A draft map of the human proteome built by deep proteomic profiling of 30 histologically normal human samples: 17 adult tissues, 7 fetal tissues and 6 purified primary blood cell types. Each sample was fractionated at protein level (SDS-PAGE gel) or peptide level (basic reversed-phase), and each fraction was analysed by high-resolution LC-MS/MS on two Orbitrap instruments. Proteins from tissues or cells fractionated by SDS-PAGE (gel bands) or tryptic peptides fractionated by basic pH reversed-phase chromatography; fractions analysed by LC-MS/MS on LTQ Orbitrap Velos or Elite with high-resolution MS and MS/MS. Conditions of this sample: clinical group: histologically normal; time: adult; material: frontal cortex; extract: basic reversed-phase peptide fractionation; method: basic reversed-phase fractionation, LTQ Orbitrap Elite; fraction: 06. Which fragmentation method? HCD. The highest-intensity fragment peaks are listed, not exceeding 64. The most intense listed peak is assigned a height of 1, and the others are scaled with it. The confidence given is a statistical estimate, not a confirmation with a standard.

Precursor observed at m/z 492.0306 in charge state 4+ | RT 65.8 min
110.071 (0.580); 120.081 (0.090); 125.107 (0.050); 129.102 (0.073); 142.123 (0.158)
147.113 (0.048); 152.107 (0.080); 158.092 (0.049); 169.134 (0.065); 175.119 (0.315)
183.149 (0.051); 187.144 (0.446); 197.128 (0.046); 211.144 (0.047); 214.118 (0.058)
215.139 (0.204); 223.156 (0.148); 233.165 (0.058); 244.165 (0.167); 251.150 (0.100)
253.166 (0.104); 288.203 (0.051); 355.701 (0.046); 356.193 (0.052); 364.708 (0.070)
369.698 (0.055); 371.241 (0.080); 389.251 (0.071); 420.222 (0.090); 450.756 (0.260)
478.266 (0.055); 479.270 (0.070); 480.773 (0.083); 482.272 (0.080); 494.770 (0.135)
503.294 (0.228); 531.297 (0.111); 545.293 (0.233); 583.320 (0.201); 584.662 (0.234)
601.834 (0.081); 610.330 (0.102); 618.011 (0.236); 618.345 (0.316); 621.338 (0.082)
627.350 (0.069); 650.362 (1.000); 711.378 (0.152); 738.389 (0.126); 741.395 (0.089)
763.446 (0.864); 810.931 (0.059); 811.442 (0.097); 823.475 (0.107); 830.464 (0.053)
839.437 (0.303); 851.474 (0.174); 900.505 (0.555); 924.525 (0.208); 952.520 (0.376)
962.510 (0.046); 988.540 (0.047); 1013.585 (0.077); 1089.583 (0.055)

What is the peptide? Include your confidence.
1. LTLRPDQQLHIFNTLR [very high]

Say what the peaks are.
ion	m/z
H immonium	110.071
F immonium	120.081
y1-NH3	158.092
y1	175.119
a2	187.144
b2-H2O	197.128
b2	215.139
int(LH-CO)	223.156
int(LH)	251.150
y2	288.203
y3-H2O	371.241
y3	389.251
y7++	450.756
int(LRPD)	482.272
y4	503.294
b10++	601.834
y15+++	618.011
y15+++ isotope	618.345
y5	650.362
y12++	741.395
y6	763.446
y13-NH3++	810.931
y7	900.505
a8	924.525
b8	952.520
y8	1013.585

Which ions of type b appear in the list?
b2, b8 and b10.

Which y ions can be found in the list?
y1, y2, y3, y4, y5, y6, y7, y8, y12 and y15.

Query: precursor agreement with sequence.
From the calculated m/z, 492.0312, an error of -1.2 ppm follows.

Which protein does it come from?
Phosphatidate cytidylyltransferase 2 (CDS2, O95674), residues 414 to 429.